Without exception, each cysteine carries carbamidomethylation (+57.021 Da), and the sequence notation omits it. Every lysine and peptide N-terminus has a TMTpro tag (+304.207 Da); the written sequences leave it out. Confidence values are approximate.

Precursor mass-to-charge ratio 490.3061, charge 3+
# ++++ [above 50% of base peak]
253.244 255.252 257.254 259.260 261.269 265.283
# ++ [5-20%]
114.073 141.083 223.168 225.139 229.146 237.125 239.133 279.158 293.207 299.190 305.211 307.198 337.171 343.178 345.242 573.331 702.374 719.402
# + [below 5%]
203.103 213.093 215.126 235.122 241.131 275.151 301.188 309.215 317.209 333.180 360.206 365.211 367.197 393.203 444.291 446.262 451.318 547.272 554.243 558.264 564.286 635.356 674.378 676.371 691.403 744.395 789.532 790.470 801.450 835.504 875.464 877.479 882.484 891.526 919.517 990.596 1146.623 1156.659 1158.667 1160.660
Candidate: REEVTVK - 90%
Monoisotopic mass: 1467.8906 Da | Bond coverage: 3 of 6 | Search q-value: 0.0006 | From protein: Delta(14)-sterol reductase LBR (Lbr, G3GRA0) | Position in protein: 175-181 | Precursor neutral mass: 1467.896 Da
Fragment annotation: y1 +K = 451.318; b3 +REE = 719.402; b3++ = 360.206; b5 +VT = 919.517; y6-H2O = 990.596; b2-NH3 = 573.331; b3-NH3 = 702.374; b4-NH3 = 801.450; a3 = 691.403; a5 = 891.526

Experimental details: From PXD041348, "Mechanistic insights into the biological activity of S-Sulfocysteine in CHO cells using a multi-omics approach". The sample analysed here came from Cricetulus griseus. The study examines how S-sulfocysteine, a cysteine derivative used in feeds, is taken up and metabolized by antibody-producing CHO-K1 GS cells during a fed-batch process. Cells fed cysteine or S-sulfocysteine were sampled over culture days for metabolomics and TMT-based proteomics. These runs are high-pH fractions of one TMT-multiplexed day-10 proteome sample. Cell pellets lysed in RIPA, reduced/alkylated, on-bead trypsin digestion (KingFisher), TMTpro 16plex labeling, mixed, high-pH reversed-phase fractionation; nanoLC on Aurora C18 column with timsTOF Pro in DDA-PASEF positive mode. Recorded for this sample: run type: fraction series; strain: CHO-K1 GS; material: cells; extract: tryptic peptides, high pH reversed-phase fraction; fraction: fraction 2. Proteolytic enzyme: trypsin. Measurements were performed with timsTOF Pro as the instrument.